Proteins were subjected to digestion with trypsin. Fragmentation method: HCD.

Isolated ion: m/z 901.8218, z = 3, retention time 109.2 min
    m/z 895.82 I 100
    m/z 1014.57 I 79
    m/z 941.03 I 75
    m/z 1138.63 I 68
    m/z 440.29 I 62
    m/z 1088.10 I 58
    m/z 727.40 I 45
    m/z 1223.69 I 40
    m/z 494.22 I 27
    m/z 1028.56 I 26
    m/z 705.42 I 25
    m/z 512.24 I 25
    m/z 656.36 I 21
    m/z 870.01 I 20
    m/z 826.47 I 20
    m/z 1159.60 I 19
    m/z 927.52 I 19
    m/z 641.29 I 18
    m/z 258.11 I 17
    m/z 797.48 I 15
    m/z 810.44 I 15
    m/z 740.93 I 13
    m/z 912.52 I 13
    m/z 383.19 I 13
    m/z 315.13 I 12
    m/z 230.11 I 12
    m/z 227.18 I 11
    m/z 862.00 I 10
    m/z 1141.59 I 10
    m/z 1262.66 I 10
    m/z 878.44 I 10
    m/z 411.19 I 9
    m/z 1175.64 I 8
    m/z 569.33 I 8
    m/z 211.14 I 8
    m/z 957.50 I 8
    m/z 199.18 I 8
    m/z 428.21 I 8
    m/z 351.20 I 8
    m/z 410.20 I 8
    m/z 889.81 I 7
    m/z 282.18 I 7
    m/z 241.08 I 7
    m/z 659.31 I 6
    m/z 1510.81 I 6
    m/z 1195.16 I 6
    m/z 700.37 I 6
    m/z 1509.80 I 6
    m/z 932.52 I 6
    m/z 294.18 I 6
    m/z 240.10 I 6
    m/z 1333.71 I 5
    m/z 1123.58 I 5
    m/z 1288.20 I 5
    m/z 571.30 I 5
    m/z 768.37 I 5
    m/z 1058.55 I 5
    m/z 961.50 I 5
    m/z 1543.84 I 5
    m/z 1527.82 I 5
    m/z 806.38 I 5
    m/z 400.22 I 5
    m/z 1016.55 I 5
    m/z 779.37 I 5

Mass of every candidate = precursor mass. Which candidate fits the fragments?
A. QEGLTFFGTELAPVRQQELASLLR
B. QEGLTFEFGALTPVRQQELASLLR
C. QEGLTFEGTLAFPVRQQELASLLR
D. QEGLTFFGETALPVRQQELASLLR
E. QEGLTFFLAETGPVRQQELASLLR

A. Number of matched b and y ions: 15 for A, 10 for B, 10 for C, 13 for D and 11 for E.

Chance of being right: 99%
Matched peaks: 199.18 internal-LL-CO, 227.18 internal-LL, 230.11 a2, 240.10 b2-H2O, 241.08 b2-NH3, 258.11 b2, 282.18 internal-LAP, 315.13 b3, 400.22 a4, 410.20 b4-H2O, 411.19 b4-NH3, 428.21 b4, 512.24 b5-NH3, 659.31 b6-NH3, 705.42 y12++, 740.93 y13++, 797.48 y14++, 806.38 b7-NH3, 862.00 y15++, 895.82 p-H2O+++, 912.52 y16++, 932.52 y17-NH3++, 941.03 y17++, 1014.57 y18++, 1088.10 y19++, 1138.63 y20++, 1195.16 y21++, 1223.69 y22++, 1288.20 y23++